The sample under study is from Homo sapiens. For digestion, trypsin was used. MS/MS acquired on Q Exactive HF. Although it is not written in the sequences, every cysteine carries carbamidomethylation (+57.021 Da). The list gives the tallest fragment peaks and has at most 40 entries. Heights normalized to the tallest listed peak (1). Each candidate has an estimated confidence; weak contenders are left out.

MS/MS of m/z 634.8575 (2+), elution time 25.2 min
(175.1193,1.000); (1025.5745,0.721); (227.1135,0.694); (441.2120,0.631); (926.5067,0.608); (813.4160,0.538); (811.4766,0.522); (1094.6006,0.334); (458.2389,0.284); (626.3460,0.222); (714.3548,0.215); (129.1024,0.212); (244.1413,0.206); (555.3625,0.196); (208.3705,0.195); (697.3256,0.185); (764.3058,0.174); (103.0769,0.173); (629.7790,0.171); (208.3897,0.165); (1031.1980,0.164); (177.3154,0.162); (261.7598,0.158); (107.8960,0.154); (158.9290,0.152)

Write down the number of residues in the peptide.
11 residues.

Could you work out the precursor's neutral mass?
1267.700 Da, the result of (m/z minus 1.00728) times 2.

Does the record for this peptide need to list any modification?
No modification to report.

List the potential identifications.
SRVIVQQPGER
Match confidence: 0.99
Alternatives: n/a

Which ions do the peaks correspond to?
[(175.12, "y1"), (227.11, "b2-NH3"), (244.14, "b2"), (441.21, "y4-NH3"), (458.24, "y4"), (555.36, "b5"), (626.35, "precursor-NH3^2+"), (697.33, "y6-NH3"), (714.35, "y6"), (811.48, "b7"), (813.42, "y7"), (926.51, "y8"), (1025.57, "y9"), (1094.60, "b10")]